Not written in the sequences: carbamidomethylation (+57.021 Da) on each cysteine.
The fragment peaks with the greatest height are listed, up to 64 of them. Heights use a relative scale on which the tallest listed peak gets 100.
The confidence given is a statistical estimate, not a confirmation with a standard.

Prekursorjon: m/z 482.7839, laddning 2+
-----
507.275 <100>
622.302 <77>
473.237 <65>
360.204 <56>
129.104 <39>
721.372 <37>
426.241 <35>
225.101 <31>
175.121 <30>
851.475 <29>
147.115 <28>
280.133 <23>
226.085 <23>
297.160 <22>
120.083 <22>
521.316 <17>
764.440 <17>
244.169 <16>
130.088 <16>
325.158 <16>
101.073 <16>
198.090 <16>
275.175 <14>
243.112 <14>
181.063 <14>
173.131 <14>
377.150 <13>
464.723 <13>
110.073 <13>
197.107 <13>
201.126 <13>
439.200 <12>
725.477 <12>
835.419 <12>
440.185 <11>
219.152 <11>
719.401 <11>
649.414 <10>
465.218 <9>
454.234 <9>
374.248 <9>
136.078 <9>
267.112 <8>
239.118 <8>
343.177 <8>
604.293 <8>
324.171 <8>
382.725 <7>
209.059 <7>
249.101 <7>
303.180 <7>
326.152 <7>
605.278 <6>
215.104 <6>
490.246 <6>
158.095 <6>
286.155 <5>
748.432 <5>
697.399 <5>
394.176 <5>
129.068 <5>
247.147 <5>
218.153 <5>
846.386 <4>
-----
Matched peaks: 147.115 = y1 +K | 218.153 = y2 +A | 275.175 = y3 +G | 374.248 = y4 +V | 521.316 = y5 +F | 649.414 = y6 +K | 764.440 = y7 +D | 382.725 = y7^2+ | 851.475 = y8 +S | 426.241 = y8^2+ | 201.126 = b2 +LS | 129.104 = y1-H2O | 130.088 = y1-NH3 | 173.131 = a2 | 120.083 = imm F
Best hit: LSDKFVGAK
Estimated probability: 99%
Mass error: +14.8 ppm | Neutral mass: 963.553 Da | Residues whose order the peaks leave open: none
Probable second peptide in the scan: QNVDFGQR, charge 2, m/z 482.24; its peaks: 175.121 = y1 | 243.112 = b2 | 303.180 = y2 | 360.204 = y3 | 507.275 = y4 | 622.302 = y5 | 721.372 = y6 | 835.419 = y7

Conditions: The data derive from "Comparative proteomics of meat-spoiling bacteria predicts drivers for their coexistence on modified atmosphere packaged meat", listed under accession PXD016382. Experimental condition: material: bacterial cells; medium: meat simulation medium; time: exponential growth phase. Protein cleavage by trypsin. Setup: Q Exactive HF-X, HCD.